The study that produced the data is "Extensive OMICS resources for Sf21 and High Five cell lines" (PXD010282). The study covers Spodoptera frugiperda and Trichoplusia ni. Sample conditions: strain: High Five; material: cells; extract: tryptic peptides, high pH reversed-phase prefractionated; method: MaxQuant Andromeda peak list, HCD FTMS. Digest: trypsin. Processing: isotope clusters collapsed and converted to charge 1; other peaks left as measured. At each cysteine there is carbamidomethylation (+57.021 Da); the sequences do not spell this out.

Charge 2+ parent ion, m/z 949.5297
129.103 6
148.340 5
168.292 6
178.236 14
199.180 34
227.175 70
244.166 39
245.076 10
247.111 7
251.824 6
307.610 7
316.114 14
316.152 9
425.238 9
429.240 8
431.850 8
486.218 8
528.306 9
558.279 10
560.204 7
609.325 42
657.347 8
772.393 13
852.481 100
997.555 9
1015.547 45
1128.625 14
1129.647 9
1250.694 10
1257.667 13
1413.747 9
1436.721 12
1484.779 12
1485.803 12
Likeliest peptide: ILVSDIELYPSPDLVPK
Probability correct: 0.99
Modified residues: none; Calculated mass: 1897.0448 Da; Error: +0.0 ppm; Explained intensity: 70%; Bond coverage: 8 of 16; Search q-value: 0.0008; Protein: Beta-1,4-glucuronyltransferase 1 (LOC113492555, A0A7E5VC41); Protein positions: 311-327; Protein's organism: Trichoplusia ni; Residues the ladder does not order: V3-S4, P10-V15, P16-K17
Labelled peaks:
852.48,y8
227.18,b2
1015.55,y9
609.33,internal-PSPDLV
244.17,y2
199.18,a2
1128.63,y10
1257.67,y11
1485.80,y13
528.31,b5
316.15,internal-SDI
997.56,y9-H2O
425.24,internal-PDLV
129.10,y1-H2O